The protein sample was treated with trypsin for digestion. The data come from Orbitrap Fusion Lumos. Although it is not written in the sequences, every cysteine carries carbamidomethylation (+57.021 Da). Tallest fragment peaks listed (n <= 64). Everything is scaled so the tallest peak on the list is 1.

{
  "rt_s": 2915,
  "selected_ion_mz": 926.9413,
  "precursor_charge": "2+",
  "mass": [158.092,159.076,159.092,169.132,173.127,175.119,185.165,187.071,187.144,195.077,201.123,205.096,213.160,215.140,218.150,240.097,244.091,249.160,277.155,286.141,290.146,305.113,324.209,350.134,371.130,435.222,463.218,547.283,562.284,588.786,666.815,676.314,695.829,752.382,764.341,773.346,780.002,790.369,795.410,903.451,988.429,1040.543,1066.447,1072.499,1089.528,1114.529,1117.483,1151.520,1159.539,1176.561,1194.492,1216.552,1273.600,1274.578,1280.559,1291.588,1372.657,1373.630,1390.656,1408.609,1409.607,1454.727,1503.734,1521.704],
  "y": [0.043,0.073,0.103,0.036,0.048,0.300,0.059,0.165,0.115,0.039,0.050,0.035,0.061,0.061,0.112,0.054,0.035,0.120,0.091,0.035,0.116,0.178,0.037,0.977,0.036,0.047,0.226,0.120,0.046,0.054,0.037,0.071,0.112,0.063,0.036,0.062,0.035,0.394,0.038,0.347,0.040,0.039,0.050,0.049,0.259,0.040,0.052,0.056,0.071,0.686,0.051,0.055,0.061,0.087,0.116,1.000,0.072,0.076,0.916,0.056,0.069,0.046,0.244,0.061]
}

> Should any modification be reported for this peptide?
No.

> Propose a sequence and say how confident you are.
* DAYIVDSWINEKEDR - 99%

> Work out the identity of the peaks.
* 158.092 = y1-17
* 159.076 = a2
* 159.092 = immonium W
* 175.119 = y1
* 185.165 = internal-IV-28
* 187.071 = b2
* 213.160 = internal-IV
* 244.091 = internal-NE
* 249.160 = internal-YI-28
* 277.155 = internal-YI
* 290.146 = y2
* 350.134 = b3
* 435.222 = a4
* 463.218 = b4
* 547.283 = y4
* 562.284 = b5
* 588.786 = y9(2+)
* 695.829 = y11(2+)
* 752.382 = y12(2+)
* 764.341 = b7
* 773.346 = y6-17
* 790.369 = y6
* 903.451 = y7
* 1072.499 = y8-17
* 1089.528 = y8
* 1159.539 = b10-18
* 1176.561 = y9
* 1274.578 = y10-17
* 1291.588 = y10
* 1372.657 = y11-18
* 1373.630 = y11-17
* 1390.656 = y11
* 1503.734 = y12
Likely interfering peptide: TLNDMRQEYEQLIAK, charge 2, m/z 926.47; its peaks: b2 215.140, y2 218.150, b9 1151.520, b10 1280.559, b11 1408.609, b12 1521.704